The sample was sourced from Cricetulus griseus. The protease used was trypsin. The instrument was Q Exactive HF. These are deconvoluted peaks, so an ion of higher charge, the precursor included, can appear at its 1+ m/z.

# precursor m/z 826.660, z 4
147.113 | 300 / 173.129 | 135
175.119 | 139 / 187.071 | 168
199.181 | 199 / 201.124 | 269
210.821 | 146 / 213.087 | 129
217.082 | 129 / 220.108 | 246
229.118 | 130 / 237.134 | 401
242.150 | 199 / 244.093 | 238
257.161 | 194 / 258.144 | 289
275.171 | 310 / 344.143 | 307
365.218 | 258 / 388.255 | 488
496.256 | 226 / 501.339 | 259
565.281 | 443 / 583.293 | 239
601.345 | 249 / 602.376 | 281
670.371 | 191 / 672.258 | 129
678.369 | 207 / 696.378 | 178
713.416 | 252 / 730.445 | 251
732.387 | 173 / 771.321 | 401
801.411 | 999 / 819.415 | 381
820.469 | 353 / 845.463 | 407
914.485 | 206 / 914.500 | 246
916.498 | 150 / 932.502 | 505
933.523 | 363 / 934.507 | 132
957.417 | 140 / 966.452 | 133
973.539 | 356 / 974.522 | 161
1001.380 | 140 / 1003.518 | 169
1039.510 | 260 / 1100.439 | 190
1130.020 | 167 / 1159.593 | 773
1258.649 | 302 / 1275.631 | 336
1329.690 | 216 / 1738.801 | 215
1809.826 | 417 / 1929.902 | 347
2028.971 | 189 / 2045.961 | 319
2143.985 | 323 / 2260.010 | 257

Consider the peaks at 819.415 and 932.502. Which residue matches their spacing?
Spacing 113.087 -> leucine or isoleucine (L/I), residue mass 113.084.

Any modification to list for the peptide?
Yes. Modification(s): carbamidomethylation on C14.

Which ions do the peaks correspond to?
- b8-H2O, 801.411
- y11, 1159.593
- b9, 932.502
- y3, 388.255
- y7, 845.463
- b2, 237.134
- b8, 819.415
- y9, 973.539
- y18, 1929.902
- b12, 1275.631
- y20, 2143.985
- b19, 2045.961
- y2, 275.171
- internal-LDD, 344.143
- y12, 1258.649
- y1, 147.113
- y2-NH3, 258.144
- internal-SI, 201.124
- y4, 501.339
- internal-PPGI, 365.218
- y6-NH3, 713.416
- y6, 730.445
- b6, 601.345
- internal-PPGIMS, 583.293
- internal-DQ, 244.093
- internal-PPGIM, 496.256
- y13, 1329.690
- b9-H2O, 914.485
- internal-LQ, 242.150
- y2-H2O, 257.161
- y19, 2028.971
- b7, 732.387
- internal-GE, 187.071
- y21++, 1130.020
- y8, 916.498
- internal-SI-CO, 173.129
- internal-LD, 229.118

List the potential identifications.
VHPPGIMSILDDVC(cam)ATMHAVGEGADQTLLQK, high, 99%

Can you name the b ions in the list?
b2, b6, b7, b8, b9, b12 and b19.